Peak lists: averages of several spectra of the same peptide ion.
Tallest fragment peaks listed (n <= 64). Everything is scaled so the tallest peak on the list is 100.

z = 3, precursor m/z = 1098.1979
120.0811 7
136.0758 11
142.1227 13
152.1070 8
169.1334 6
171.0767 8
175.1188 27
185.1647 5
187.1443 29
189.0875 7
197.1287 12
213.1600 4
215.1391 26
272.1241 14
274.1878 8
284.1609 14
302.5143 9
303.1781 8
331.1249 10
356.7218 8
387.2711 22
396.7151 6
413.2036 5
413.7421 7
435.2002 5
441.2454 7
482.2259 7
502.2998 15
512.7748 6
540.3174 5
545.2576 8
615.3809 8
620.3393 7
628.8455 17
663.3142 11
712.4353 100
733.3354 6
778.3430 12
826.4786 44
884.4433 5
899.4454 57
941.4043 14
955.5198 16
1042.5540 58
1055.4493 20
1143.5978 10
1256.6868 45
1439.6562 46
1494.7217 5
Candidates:
- M[+15.9949]AENINYGYTDDRVYSKLTSENPIDLVR 0.90
Chemical formula: C142H222N38O50S
Calculated mass: 3291.5718 Da
Intensity explained: 62%
Cleavages seen: 11 of 27
Stretches of unproven order: M1-K17
What each peak is: immonium Y at 136.0758 | int(TS-H2O) at 171.0767 | y1 at 175.1188 | int(LV-CO) at 185.1647 | int(LT-CO) at 187.1443 | int(TS) at 189.0875 | int(LT-H2O) at 197.1287 | int(LV) at 213.1600 | int(LT) at 215.1391 | y2 at 274.1878 | int(SEN) at 331.1249 | y6(2+) at 356.7218 | y3 at 387.2711 | y7(2+) at 413.7421 | y4 at 502.2998 | y9-H2O(2+) at 512.7748 | y5 at 615.3809 | y11(2+) at 628.8455 | y6 at 712.4353 | y7 at 826.4786 | y8 at 955.5198 | y9 at 1042.5540 | y10 at 1143.5978 | y11 at 1256.6868

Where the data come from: The biological source of the sample is Escherichia coli. Fragmentation technique: HCD.